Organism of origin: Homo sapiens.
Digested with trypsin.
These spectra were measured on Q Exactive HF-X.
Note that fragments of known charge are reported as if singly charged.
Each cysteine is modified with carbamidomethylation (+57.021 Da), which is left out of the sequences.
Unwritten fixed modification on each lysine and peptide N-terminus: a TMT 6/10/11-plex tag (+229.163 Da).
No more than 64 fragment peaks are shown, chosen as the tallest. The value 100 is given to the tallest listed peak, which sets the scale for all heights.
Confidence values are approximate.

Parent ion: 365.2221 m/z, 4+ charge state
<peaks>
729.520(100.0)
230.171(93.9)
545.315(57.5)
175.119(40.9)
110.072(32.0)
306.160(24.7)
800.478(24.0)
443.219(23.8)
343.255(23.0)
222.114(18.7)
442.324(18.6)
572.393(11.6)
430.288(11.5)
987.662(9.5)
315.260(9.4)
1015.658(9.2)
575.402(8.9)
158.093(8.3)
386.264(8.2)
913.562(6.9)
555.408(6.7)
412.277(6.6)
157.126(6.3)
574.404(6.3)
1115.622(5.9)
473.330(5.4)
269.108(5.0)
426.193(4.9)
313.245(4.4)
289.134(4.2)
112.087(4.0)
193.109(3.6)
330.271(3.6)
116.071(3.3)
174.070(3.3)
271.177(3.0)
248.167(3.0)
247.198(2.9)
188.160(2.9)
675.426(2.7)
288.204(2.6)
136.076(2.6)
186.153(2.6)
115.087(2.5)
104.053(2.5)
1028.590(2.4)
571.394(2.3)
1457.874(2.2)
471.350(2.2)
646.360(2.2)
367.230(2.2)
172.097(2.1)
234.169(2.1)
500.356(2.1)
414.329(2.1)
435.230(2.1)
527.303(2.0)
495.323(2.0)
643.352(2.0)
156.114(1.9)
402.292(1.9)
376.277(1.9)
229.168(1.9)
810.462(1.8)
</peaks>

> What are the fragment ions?
175.119	y1
306.160	y2
443.219	y3
222.114	y3 2+
800.478	y4
913.562	y5
1028.590	y6
1115.622	y7
343.255	b1
430.288	b2
545.315	b3
1015.658	b5
158.093	y1-NH3
289.134	y2-NH3
426.193	y3-NH3
412.277	b2-H2O
527.303	b3-H2O
315.260	a1
402.292	a2
987.662	a5
1457.874	precursor
269.108	int HM
471.350	int LK
495.323	int KH
104.053	imm(M)
110.072	imm(H)
112.087	imm(R-NH3)
230.171	tag ion

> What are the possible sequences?
LSDLKHMR
Est. probability: 99%
Alternatives: none in contention